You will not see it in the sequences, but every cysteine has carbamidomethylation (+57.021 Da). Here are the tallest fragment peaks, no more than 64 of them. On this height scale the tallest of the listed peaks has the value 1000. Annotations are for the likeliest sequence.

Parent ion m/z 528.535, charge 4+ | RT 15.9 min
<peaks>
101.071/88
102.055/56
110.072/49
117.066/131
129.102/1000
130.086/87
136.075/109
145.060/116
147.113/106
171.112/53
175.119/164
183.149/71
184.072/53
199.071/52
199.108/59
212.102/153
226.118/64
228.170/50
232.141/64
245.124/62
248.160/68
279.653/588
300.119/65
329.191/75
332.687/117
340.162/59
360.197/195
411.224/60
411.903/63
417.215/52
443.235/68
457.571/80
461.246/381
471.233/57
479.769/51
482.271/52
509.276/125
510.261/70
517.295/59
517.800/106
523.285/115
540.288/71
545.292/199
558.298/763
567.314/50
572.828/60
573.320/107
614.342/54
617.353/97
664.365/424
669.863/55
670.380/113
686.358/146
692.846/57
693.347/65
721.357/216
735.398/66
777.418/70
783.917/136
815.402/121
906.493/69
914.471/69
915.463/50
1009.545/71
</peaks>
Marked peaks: 558.298 -> y5, 279.653 -> y5++, 461.246 -> y4, 545.292 -> b5, 360.197 -> y3, 175.119 -> y1, 212.102 -> int PN, 686.358 -> y7, 783.917 -> y15++, 815.402 -> y8, 101.071 -> imm(Q), 540.288 -> y5-H2O, 777.418 -> b15++, 914.471 -> y9, 443.235 -> y4-H2O, 735.398 -> y14++, 226.118 -> int GAP, 232.141 -> y2, 340.162 -> int PNQ, 199.108 -> int TP, 517.295 -> a5, 471.233 -> b9++, 102.055 -> imm(E), 669.863 -> y13-NH3++, 614.342 -> y12++, 171.112 -> int TP-CO, 228.170 -> b2
Best hit: KVDTTPNQGKKVEGAPTQGR
P(correct): 99%
Modified residues: none | Chemical formula: C88H151N29O31 | Bonds covered: 13 of 19 | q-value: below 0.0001 | Organism: Homo sapiens | Residues whose order the peaks leave open: K1-V2, D3-T5, N7-Q8, G14-A15

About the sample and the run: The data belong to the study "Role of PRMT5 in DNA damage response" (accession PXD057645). The sample analysed here came from Homo sapiens. Sample conditions: treatment: untreated. Proteolysis: trypsin. Spectra were recorded on Orbitrap Exploris 240 using HCD fragmentation.